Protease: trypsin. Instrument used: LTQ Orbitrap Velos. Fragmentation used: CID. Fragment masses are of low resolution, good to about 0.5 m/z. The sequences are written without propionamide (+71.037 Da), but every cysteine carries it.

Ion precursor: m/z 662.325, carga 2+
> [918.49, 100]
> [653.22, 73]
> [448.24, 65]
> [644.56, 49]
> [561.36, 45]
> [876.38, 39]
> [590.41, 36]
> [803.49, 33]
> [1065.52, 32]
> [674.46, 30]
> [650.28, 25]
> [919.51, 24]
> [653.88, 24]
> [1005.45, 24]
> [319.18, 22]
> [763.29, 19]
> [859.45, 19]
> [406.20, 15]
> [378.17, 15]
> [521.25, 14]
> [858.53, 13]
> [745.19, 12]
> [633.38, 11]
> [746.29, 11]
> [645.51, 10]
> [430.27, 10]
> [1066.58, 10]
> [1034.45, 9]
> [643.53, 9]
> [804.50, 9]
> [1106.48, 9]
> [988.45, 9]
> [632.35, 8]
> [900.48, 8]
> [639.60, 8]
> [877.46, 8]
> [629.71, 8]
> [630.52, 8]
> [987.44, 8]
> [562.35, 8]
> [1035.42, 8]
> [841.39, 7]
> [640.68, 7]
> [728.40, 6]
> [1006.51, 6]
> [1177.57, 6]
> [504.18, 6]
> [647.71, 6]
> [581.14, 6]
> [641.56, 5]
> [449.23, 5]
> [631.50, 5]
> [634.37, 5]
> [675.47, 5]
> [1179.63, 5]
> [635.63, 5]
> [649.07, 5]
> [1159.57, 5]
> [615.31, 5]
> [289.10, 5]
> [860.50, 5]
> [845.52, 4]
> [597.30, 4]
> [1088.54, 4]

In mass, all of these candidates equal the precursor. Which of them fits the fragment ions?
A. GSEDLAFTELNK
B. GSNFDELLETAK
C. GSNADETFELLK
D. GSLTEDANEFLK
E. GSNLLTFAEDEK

Candidate B. Count of matched b and y ions: 4 for A, 18 for B, 7 for C, 7 for D and 6 for E.

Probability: 99%
Annotated peaks: 918.49 is y8, 653.22 is precursor-18(2+), 448.24 is y4, 561.36 is y5, 876.38 is b8, 590.41 is y10(2+), 803.49 is y7, 1065.52 is y9, 674.46 is y6, 650.28 is b6, 919.51 is y8 iso1, 1005.45 is b9, 319.18 is y3, 763.29 is b7, 859.45 is b8-17, 406.20 is b4, 378.17 is a4, 521.25 is b5, 430.27 is y4-18, 1066.58 is y9 iso1, 804.50 is y7 iso1, 1106.48 is b10, 988.45 is b9-17, 900.48 is y8-18, 877.46 is b8 iso1, 987.44 is b9-18, 562.35 is y5 iso1, 1006.51 is b9 iso1, 1177.57 is b11, 504.18 is b5-17, 449.23 is y4 iso1, 675.47 is y6 iso1, 1179.63 is y10, 1159.57 is b11-18, 860.50 is b8-17 iso1, 1088.54 is b10-18